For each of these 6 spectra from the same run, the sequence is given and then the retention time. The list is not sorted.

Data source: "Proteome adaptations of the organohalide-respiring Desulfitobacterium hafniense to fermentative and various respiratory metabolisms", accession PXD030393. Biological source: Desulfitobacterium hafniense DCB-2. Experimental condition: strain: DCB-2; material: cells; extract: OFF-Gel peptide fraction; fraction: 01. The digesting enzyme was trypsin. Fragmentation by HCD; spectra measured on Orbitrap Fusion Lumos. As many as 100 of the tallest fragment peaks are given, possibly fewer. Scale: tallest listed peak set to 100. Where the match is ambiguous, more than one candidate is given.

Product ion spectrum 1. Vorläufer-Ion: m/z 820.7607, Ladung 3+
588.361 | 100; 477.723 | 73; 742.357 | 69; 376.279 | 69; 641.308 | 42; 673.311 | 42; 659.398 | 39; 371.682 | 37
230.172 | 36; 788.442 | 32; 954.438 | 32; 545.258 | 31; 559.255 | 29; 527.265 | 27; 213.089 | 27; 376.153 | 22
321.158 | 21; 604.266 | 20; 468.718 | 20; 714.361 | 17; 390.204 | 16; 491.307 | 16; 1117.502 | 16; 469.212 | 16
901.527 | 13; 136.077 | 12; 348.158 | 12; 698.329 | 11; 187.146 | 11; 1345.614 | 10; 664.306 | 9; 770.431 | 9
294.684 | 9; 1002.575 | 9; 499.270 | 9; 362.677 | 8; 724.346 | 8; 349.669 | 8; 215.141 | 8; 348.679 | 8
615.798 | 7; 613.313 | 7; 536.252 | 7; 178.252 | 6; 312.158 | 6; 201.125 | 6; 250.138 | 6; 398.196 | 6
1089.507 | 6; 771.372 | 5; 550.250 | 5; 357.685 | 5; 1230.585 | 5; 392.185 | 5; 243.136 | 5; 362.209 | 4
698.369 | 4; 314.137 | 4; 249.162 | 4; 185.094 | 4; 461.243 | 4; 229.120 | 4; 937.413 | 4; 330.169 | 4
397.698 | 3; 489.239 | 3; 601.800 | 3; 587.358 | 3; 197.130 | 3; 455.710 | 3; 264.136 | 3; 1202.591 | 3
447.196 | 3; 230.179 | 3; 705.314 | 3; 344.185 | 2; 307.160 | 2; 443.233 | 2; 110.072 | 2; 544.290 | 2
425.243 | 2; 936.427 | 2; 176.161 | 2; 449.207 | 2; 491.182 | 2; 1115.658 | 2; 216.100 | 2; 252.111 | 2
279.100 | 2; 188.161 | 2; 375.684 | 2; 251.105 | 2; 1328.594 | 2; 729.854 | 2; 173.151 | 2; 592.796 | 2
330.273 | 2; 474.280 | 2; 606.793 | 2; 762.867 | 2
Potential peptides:
1) [TMT6plex]-C[Carbamidomethyl]HNTPDYIDLTIEAPDK[TMT6plex] (prob. 0.99)
Interpreted peaks:
110.072: immonium H
136.077: immonium Y
185.094: int(PD-CO)
187.146: int(LT-CO)
197.130: int(LT-H2O)
201.125: int(ID-CO)
213.089: int(PD)
215.141: int(LT)
216.100: int(NT)
229.120: int(ID)
230.172: cleaved tag
243.136: int(IE)
251.105: int(DY-CO)
252.111: int(HN)
264.136: b2^2
279.100: int(DY)
294.684: y3^2
312.158: int(DLT-H2O)
314.137: int(TPD)
321.158: b3^2
330.169: int(DLT)
344.185: int(TIE)
362.209: a1
362.677: b4-H2O^2
371.682: b4^2
376.153: int(PDY)
376.279: y1
390.204: b1
392.185: int(DYI)
468.718: b6-H2O^2
469.212: b6-NH3^2
474.280: y2-NH3
477.723: b6^2
489.239: int(PDYI)
491.307: y2
499.270: a2
527.265: b2
550.250: b7-H2O^2
559.255: b7^2
588.361: y3
604.266: int(PDYID)
606.793: b8-H2O^2
613.313: a3
615.798: b8^2
641.308: b3
659.398: y4
664.306: b9-H2O^2
673.311: b9^2
714.361: a4
724.346: b4-H2O
729.854: b10^2
742.357: b4
770.431: y5-H2O
771.372: b11-H2O^2
788.442: y5
901.527: y6
936.427: b6-H2O
937.413: b6-NH3
954.438: b6
1002.575: y7
1089.507: a7
1115.658: y8
1117.502: b7
1202.591: a8
1230.585: b8
1328.594: b9-NH3
1345.614: b9
Retention time: 90.3 min

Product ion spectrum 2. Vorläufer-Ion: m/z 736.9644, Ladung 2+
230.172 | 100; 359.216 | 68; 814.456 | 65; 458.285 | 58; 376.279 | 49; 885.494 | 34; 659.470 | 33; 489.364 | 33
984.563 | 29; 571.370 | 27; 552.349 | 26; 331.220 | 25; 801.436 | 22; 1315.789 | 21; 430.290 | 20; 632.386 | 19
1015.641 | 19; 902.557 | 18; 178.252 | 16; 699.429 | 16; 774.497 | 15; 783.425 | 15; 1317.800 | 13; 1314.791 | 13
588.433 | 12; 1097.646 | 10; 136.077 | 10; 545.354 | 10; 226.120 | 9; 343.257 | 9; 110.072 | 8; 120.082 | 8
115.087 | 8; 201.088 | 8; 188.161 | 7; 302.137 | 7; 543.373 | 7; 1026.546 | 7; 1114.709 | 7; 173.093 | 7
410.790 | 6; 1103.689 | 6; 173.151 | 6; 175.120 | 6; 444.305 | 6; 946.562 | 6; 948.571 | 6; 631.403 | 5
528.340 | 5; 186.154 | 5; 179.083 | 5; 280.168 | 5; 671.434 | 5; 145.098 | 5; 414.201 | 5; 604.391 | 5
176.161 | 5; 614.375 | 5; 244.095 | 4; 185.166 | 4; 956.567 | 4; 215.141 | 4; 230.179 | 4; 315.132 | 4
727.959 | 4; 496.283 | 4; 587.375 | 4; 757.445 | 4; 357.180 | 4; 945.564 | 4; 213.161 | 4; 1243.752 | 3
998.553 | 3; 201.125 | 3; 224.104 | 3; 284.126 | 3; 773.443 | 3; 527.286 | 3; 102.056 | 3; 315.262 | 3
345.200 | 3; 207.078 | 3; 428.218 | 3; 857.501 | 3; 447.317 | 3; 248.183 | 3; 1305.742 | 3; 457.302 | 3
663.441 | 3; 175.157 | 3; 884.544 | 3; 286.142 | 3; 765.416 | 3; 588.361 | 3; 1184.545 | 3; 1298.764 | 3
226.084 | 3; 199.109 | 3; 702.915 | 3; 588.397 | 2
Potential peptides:
1) [TMT6plex]-EVIQN[Deamidated]AVLK[TMT6plex] (prob. 0.99)
Interpreted peaks:
102.056: immonium E
185.166: int(VI-CO)
213.161: int(VI)
230.172: cleaved tag
244.095: int(QN[Deamidated])
286.142: int(N[Deamidated]AV)
315.132: int(QN[Deamidated]A)
331.220: a1
357.180: int(IQN[Deamidated])
359.216: b1
376.279: y1
414.201: int(QN[Deamidated]AV)
428.218: int(IQN[Deamidated]A)
430.290: a2
458.285: b2
489.364: y2
543.373: a3
571.370: b3
588.433: y3
659.470: y4
671.434: a4
699.429: b4
727.959: precursor-H2O^2
774.497: y5
814.456: b5
857.501: a6
885.494: b6
902.557: y6
956.567: a7
984.563: b7
1015.641: y7
1097.646: b8
1114.709: y8
Retention time: 87.3 min

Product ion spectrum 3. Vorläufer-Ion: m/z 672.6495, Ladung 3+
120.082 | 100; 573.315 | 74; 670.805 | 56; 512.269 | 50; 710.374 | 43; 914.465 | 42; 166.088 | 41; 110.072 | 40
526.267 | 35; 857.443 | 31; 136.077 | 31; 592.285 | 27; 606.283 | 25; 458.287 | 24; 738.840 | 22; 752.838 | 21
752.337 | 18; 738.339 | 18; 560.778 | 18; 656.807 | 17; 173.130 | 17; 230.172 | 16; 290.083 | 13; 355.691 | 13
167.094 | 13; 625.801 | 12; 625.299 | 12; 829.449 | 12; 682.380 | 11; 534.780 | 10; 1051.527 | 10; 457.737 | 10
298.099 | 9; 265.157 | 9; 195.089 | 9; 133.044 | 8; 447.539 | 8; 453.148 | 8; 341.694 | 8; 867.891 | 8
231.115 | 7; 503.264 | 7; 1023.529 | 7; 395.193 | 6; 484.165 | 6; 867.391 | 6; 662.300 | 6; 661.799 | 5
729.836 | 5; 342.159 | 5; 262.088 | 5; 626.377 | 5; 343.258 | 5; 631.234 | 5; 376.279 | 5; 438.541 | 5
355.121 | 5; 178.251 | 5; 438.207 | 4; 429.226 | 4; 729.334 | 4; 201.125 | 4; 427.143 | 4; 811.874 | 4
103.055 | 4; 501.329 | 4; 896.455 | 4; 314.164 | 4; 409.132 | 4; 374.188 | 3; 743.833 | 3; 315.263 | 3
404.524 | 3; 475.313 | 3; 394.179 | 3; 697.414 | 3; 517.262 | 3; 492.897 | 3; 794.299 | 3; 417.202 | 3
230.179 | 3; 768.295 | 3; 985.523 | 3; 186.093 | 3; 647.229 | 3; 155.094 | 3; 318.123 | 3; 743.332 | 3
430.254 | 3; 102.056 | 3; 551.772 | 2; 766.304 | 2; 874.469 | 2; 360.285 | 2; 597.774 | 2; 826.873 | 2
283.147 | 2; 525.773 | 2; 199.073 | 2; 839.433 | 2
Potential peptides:
1) [TMT6plex]-IDDHFGHC[Carbamidomethyl]EYFTVF (prob. 0.99)
Interpreted peaks:
102.056: immonium E
110.072: immonium H
120.082: immonium F
133.044: immonium C(cam)
136.077: immonium Y
166.088: y1
167.094: int(GH-CO)
173.130: int(TV-CO)
195.089: int(GH)
201.125: int(TV)
230.172: cleaved tag
262.088: int(C[Carbamidomethyl]E-CO)
265.157: y2
290.083: int(C[Carbamidomethyl]E)
298.099: int(HC[Carbamidomethyl])
315.263: a1
342.159: int(HFG)
343.258: b1
355.121: int(GHC[Carbamidomethyl])
355.691: b4^2
409.132: int(HC[Carbamidomethyl]E-H2O)
427.143: int(HC[Carbamidomethyl]E)
429.226: b5^2
453.148: int(C[Carbamidomethyl]EY)
457.737: b6^2
458.287: b2
484.165: int(GHC[Carbamidomethyl]E)
517.262: b7-H2O^2
526.267: b7^2
573.315: b3
606.283: b8^2
661.799: b9-H2O^2
662.300: b9-H2O^2 M+1
670.805: b9^2
682.380: a4
710.374: b4
743.332: b10-H2O^2
743.833: b10-H2O^2 M+1
752.337: b10^2
752.838: b10^2 M+1
829.449: a5
839.433: b5-H2O
857.443: b5
867.391: b12-H2O^2
867.891: b12-H2O^2 M+1
896.455: b6-H2O
914.465: b6
1023.529: a7
1051.527: b7
Retention time: 102.0 min

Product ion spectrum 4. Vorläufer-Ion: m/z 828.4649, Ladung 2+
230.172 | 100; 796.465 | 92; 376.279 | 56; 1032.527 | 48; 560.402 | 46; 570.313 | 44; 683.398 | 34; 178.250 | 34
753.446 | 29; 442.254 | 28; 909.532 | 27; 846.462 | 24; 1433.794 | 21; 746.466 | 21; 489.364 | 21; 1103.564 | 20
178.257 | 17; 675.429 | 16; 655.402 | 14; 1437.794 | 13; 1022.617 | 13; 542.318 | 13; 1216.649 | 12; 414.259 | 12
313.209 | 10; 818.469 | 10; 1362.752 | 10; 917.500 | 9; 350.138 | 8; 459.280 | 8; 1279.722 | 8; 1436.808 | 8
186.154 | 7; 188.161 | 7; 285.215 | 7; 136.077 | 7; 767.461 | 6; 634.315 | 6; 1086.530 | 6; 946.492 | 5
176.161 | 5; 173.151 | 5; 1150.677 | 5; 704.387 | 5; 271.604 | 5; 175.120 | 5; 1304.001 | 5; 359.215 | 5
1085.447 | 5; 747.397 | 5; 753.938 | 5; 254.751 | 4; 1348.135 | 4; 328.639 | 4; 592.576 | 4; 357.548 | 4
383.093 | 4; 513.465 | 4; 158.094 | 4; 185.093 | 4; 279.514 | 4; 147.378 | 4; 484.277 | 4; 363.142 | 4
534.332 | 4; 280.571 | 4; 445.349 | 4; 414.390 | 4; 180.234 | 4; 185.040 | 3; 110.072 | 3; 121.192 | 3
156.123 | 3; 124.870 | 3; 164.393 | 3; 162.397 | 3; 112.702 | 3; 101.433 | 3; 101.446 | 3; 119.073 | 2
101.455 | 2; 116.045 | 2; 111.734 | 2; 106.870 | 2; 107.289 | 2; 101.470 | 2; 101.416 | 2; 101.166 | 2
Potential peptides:
1) [TMT6plex]-M[Oxidation]EQIYADAIK[TMT6plex] (prob. 0.99)
Interpreted peaks:
136.077: immonium Y
230.172: cleaved tag
350.138: int(YAD)
376.279: y1
442.254: b2-CH4SO
489.364: y2
560.402: y3
570.313: b3-CH4SO
634.315: b3
675.429: y4
683.398: b4-CH4SO
746.466: y5
747.397: b4
796.465: precursor-CH4SO^2
846.462: b5-CH4SO
909.532: y6
917.500: b6-CH4SO
1022.617: y7
1032.527: b7-CH4SO
1103.564: b8-CH4SO
1150.677: y8
1216.649: b9-CH4SO
1279.722: y9
Retention time: 79.6 min

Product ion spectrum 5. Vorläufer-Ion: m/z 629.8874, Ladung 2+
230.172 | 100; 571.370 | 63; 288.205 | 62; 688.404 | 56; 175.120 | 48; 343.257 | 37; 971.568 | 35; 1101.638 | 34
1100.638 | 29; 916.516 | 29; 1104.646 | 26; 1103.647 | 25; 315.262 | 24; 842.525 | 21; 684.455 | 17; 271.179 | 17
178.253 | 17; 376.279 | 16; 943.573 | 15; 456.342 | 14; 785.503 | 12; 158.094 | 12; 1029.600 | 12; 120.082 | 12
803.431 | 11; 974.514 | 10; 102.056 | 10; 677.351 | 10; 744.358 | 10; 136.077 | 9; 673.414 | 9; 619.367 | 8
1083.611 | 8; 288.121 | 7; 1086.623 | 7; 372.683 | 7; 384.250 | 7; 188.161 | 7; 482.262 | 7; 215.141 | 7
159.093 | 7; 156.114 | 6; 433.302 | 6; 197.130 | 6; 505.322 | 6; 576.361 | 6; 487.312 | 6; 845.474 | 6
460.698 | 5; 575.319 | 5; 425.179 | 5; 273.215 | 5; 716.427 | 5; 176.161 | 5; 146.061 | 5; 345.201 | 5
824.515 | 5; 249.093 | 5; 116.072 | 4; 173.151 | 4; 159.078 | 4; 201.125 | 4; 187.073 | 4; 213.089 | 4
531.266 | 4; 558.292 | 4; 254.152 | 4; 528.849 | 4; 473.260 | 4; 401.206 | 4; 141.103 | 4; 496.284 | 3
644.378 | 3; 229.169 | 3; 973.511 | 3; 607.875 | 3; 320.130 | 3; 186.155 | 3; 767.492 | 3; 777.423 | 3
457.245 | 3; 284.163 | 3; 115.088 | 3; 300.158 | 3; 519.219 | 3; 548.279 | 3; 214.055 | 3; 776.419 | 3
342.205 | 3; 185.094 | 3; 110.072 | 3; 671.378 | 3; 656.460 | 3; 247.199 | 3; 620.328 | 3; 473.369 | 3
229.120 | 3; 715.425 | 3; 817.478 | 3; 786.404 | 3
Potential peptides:
1) [TMT6plex]-ILDLTGEIR (prob. 0.99)
Interpreted peaks:
102.056: immonium E
158.094: y1-NH3
159.078: int(TG)
175.120: y1
187.073: int(GE)
197.130: int(LT-H2O)
201.125: int(LD-CO)
215.141: int(LT)
229.120: int(LD)
230.172: cleaved tag
271.179: y2-NH3
288.121: int(TGE)
288.205: y2
300.158: int(GEI)
315.262: a1
342.205: int(LDL)
343.257: b1
401.206: int(LTGE)
456.342: b2
457.245: y4-NH3
558.292: y5-NH3
571.370: b3
575.319: y5
656.460: a4
671.378: y6-NH3
684.455: b4
688.404: y6
767.492: b5-H2O
785.503: b5
786.404: y7-NH3
803.431: y7
824.515: b6-H2O
842.525: b6
916.516: y8
943.573: a7
971.568: b7
Retention time: 100.8 min

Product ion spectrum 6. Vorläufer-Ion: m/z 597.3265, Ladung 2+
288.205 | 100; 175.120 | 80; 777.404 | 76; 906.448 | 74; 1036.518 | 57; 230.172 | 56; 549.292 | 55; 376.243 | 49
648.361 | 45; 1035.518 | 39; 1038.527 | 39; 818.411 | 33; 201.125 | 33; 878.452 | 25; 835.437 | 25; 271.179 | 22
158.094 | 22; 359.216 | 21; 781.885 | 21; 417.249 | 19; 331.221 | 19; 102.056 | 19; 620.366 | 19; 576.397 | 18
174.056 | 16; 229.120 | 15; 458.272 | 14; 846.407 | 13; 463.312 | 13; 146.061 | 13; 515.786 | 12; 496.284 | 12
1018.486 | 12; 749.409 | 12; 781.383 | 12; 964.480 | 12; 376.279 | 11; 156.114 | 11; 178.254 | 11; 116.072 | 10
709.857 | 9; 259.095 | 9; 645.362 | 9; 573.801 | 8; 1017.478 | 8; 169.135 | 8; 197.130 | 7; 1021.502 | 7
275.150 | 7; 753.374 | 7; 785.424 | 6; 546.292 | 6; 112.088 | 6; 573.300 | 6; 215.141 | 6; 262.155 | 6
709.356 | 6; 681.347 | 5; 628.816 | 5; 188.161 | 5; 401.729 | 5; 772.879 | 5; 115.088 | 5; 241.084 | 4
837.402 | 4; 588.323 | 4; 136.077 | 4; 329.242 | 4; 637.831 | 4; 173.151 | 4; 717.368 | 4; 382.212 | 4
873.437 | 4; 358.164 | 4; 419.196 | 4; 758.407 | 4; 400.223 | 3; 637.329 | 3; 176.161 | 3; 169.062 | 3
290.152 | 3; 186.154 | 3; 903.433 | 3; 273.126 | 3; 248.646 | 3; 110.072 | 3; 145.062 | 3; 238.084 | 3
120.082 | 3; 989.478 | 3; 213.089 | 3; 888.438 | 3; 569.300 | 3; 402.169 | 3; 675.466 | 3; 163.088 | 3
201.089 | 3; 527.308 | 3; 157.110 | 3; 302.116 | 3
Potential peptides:
1) [TMT6plex]-EW[Trp->Kynurenin]VEEIR (prob. 0.90)
Interpreted peaks:
102.056: immonium E
112.088: immonium R-NH3
157.110: y1-H2O
158.094: y1-NH3
175.120: y1
201.125: int(VE-CO)
229.120: int(VE)
230.172: cleaved tag
241.084: int(EE-H2O)
259.095: int(EE)
262.155: int(W[Trp->Kynurenin]V-CO)
271.179: y2-NH3
288.205: y2
290.152: int(W[Trp->Kynurenin]V)
331.221: a1
358.164: int(VEE)
359.216: b1
400.223: y3-NH3
417.249: y3
419.196: int(W[Trp->Kynurenin]VE)
546.292: y4
549.292: b2
588.323: precursor-H2O^2
620.366: a3
645.362: y5
648.361: b3
749.409: a4
777.404: b4
818.411: y6-NH3
835.437: y6
878.452: a5
888.438: b5-H2O
906.448: b5
Retention time: 75.3 min